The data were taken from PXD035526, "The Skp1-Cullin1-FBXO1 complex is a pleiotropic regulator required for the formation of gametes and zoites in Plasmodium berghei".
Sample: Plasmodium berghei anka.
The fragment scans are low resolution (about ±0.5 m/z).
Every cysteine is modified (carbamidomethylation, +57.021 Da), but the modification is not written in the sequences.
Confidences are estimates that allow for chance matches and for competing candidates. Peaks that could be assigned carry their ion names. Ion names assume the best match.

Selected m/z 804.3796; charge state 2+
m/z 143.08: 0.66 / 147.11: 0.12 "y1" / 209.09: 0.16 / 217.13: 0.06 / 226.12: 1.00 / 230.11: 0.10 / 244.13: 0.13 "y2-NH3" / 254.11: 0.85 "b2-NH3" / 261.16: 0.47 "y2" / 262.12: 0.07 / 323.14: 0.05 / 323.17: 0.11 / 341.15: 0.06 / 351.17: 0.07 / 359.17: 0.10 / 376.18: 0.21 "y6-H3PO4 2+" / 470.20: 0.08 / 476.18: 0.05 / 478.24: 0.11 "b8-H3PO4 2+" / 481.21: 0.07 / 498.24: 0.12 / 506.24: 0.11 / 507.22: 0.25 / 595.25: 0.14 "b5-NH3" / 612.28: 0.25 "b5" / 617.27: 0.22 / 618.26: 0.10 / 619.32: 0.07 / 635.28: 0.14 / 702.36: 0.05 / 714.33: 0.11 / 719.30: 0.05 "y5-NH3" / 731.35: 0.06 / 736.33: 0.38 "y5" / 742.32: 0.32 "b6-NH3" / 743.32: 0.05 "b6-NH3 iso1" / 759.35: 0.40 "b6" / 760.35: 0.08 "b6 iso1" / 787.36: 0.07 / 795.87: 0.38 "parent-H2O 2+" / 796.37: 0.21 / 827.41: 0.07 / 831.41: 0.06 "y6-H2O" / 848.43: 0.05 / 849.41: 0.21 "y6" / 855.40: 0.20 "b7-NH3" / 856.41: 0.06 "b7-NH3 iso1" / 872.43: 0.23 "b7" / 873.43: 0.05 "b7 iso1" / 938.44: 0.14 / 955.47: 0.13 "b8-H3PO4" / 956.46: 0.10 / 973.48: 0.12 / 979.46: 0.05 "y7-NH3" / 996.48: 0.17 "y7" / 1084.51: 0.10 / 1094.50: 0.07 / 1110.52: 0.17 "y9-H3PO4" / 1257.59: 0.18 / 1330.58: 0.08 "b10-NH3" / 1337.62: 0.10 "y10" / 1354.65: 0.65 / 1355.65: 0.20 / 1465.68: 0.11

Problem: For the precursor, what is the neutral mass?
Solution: 1606.745 Da, where the mass equals 2 times (m/z − 1.00728).

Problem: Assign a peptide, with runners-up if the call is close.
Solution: {"NREIVFLT[+79.9663]T[+79.9663]INK": 0.99}

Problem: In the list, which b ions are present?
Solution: b5, b6 and b7.

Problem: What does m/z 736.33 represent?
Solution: You are looking at y5 at m/z 736.33, which corresponds to the last 5 residues (TTINK), charge 1+.

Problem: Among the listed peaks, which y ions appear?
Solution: y1, y2, y5, y6, y7 and y10.